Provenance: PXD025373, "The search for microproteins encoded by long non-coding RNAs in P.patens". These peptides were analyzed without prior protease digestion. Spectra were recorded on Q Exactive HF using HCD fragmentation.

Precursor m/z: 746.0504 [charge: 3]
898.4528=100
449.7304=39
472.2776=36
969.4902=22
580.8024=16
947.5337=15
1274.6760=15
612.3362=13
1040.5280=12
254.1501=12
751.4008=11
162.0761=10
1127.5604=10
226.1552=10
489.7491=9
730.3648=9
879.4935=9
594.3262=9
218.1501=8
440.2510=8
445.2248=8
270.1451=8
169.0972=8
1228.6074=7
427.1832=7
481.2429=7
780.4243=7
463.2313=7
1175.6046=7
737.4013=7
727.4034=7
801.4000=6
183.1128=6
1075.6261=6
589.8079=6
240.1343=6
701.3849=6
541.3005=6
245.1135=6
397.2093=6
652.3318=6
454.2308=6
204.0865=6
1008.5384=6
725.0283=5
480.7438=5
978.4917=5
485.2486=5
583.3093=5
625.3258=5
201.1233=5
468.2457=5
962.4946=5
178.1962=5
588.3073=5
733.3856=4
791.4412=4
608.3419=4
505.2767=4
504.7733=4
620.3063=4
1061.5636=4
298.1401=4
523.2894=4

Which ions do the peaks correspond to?
472.28,y4
730.36,y6 +EE
801.40,y7 +A
898.45,y8 +P
449.73,y8++
969.49,y9 +A
485.25,y9++
1040.53,y10 +A
1127.56,y11 +S
1228.61,y12 +T
201.12,b2 +IS
440.25,b5 +APA
541.30,b6 +T
612.34,b7 +A
780.42,b9 +PA
879.49,b10 +V
1008.54,b11 +E
583.31,y5-H2O
183.11,b2-H2O
254.15,b3-H2O
523.29,b6-H2O
594.33,b7-H2O
169.10,AP internal
226.16,PK internal
240.13,APA internal
270.15,PAT internal
298.14,PAE internal
397.21,PAVE internal
427.18,PAEE internal
652.33,PAEEPK internal

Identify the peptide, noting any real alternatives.
1. ISAPATAPAVETSAAPAEEPKVE | 0.99
Likely interfering peptide: SSIEKGVNFVNVKA (2+, m/z 746.41): y2 218.15, b7 701.38, y7 791.44, y9 947.53, b9 962.49, b10 1061.56, y10 1075.63, b11 1175.60, b12 1274.68